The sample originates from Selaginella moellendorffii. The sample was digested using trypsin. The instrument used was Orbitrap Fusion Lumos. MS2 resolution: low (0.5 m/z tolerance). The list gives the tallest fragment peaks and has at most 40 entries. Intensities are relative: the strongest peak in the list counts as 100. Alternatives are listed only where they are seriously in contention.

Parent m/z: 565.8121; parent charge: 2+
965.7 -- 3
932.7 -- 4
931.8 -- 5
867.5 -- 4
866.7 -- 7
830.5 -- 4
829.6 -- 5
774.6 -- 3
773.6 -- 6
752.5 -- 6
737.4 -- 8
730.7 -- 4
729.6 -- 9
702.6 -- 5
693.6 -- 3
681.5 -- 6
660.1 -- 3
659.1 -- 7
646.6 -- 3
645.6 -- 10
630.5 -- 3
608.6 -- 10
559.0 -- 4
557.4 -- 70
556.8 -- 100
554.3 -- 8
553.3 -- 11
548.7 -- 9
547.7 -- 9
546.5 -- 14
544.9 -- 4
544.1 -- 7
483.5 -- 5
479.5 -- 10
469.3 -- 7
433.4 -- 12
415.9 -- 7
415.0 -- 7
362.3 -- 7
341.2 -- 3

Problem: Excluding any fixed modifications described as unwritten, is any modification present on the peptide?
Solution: No modifications to list.

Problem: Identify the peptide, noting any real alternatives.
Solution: QASAQVLASQK
Confidence in the match: 0.99

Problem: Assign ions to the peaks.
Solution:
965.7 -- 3 unknown
932.7 -- 4 unknown
931.8 -- 5 y9
867.5 -- 4 unknown
866.7 -- 7 unknown
830.5 -- 4 unknown
829.6 -- 5 unknown
774.6 -- 3 y7 iso1
773.6 -- 6 y7
752.5 -- 6 b8-NH3
737.4 -- 8 unknown
730.7 -- 4 unknown
729.6 -- 9 unknown
702.6 -- 5 unknown
693.6 -- 3 unknown
681.5 -- 6 b7-NH3
660.1 -- 3 unknown
659.1 -- 7 unknown
646.6 -- 3 y6 iso1
645.6 -- 10 y6
630.5 -- 3 unknown
608.6 -- 10 unknown
559.0 -- 4 unknown
557.4 -- 70 unknown
556.8 -- 100 precursor-H2O++
554.3 -- 8 unknown
553.3 -- 11 unknown
548.7 -- 9 unknown
547.7 -- 9 unknown
546.5 -- 14 y5
544.9 -- 4 unknown
544.1 -- 7 unknown
483.5 -- 5 unknown
479.5 -- 10 unknown
469.3 -- 7 b5-NH3
433.4 -- 12 y4
415.9 -- 7 unknown
415.0 -- 7 unknown
362.3 -- 7 y3
341.2 -- 3 b4-NH3

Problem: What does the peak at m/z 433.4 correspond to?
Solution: Peak at m/z 433.4, assigned y4: the last 4 residues (ASQK), charge 1+.

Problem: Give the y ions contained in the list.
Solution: y3, y4, y5, y6, y7 and y9.

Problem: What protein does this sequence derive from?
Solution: PspA/IM30 family protein (SELMODRAFT_109054, D8S5J7), residues 49 to 59; the same sequence is also encoded elsewhere (other genes: 1).

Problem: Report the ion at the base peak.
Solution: The m/z 556.8 peak is precursor-H2O++, meaning the whole peptide after loss of water.